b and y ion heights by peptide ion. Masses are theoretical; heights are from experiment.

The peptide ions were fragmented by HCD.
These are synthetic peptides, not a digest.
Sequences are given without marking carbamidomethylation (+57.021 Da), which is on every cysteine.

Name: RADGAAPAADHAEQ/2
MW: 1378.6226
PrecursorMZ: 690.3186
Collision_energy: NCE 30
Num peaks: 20
147.0764 11 y1
276.1190 3 y2
343.1725 6 b3
347.1561 3 y3
471.2310 3 b5
484.2150 12 y4
517.2441 70 b11^2
542.2681 16 b6
552.7627 75 b12^2
599.2420 8 y5
617.2840 100 b13^2
670.2791 3 y6
710.3580 6 b8
781.3951 10 b9
838.3690 14 y8
896.4221 45 b10
1033.4810 9 b11
1037.4647 4 y11
1104.5181 5 b12
1152.4916 2 y12

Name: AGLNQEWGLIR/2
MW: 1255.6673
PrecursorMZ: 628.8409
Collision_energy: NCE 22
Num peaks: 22
129.0659 2 b2
175.1190 41 y1
242.1499 22 b3
288.2030 37 y2
356.1928 35 b4
401.2871 12 y3
451.2481 4 y7^2
458.3085 78 y4
484.2514 21 b5
508.2696 60 y8^2
564.8116 42 y9^2
593.3224 18 y10^2
613.2940 25 b6
644.3879 100 y5
773.4304 70 y6
799.3734 13 b7
856.3948 3 b8
901.4890 38 y7
969.4789 8 b9
1015.5320 34 y8
1082.5629 9 b10
1128.6160 1 y9

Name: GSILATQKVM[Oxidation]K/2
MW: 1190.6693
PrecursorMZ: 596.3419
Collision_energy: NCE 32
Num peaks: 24
145.0608 3 b2
147.1128 12 y1
258.1448 53 b3
294.1482 22 y2
371.2289 17 b4
375.7126 8 y6^2
393.2166 13 y3
411.2311 15 y7^2
442.2660 7 b5
449.7715 1 b9^2
467.7731 42 y8^2
521.3116 16 y4
524.3152 14 y9^2
543.3137 2 b6
567.8312 2 y10^2
649.3702 14 y5
671.3723 1 b7
750.4178 63 y6
799.4672 1 b8
821.4550 100 y7
898.5356 10 b9
934.5390 44 y8
1045.5710 3 b10
1047.6230 2 y9

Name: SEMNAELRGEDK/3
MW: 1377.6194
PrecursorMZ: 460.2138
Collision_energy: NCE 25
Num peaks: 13
147.1128 3 y1
217.0819 27 b2
262.1397 6 y2
359.1981 4 y6^2
423.7194 3 y7^2
448.2038 1 y4
459.2380 8 y8^2
516.2595 28 y9^2
581.7797 100 y10^2
646.3010 6 y11^2
717.3890 1 y6
846.4316 1 y7
917.4687 2 y8

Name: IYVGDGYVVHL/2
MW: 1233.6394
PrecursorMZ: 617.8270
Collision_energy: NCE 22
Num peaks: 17
132.1019 1 y1
269.1608 5 y2
277.1547 77 b2
368.2292 3 y3
376.2231 17 b3
433.2445 3 b4
467.2976 4 y4
479.7533 18 y9^2
548.2715 5 b5
552.2797 7 b10^2
561.2849 11 y10^2
630.3610 2 y5
687.3824 10 y6
802.4094 8 y7
859.4308 72 y8
958.4993 100 y9
1121.5626 10 y10

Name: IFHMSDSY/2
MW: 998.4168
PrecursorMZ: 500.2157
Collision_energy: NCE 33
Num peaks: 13
182.0812 100 y1
261.1598 2 b2
269.1132 40 y2
366.1627 2 b6^2
398.2187 59 b3
409.6787 2 b7^2
471.1722 20 y4
529.2592 12 b4
616.2912 5 b5
731.3181 20 b6
739.2715 3 y6
818.3502 16 b7
886.3400 5 y7

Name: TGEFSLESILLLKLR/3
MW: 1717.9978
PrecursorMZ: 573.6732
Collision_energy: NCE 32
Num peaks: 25
159.0764 76 b2
175.1190 18 y1
288.1190 61 b3
288.2030 15 y2
321.7367 4 y5^2
378.2787 10 y6^2
416.2980 33 y3
434.8208 6 y7^2
435.1874 4 b4
478.3368 27 y8^2
522.2195 3 b5
529.3820 42 y4
542.8581 53 y9^2
599.4001 54 y10^2
642.4661 55 y5
642.9161 97 y11^2
716.4503 100 y12^2
755.5502 75 y6
780.9716 27 y13^2
809.4824 39 y14^2
868.6342 23 y7
955.6663 53 y8
1084.7089 38 y9
1197.7930 10 y10
1284.8250 9 y11

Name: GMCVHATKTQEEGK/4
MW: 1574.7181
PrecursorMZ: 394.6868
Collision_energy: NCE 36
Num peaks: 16
147.1128 74 y1
189.0692 16 b2
204.1343 100 y2
333.1768 34 y3
376.8596 26 y10^3
379.1596 23 b7^2
460.7378 10 y8^2
462.2195 36 y4
463.2260 9 y12^3
496.2564 23 y9^2
564.7858 30 y10^2
590.2780 26 y5
691.3257 70 y6
819.4207 21 y7
920.4683 22 y8
991.5055 19 y9

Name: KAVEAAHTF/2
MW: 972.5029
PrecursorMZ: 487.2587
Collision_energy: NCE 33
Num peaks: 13
166.0863 57 y1
200.1394 30 b2
267.1339 77 y2
299.2078 23 b3
354.1954 100 b7^2
404.1928 83 y3
404.7192 40 b8^2
546.2671 27 y5
570.3246 90 b6
675.3097 40 y6
707.3835 47 b7
774.3781 63 y7
845.4152 90 y8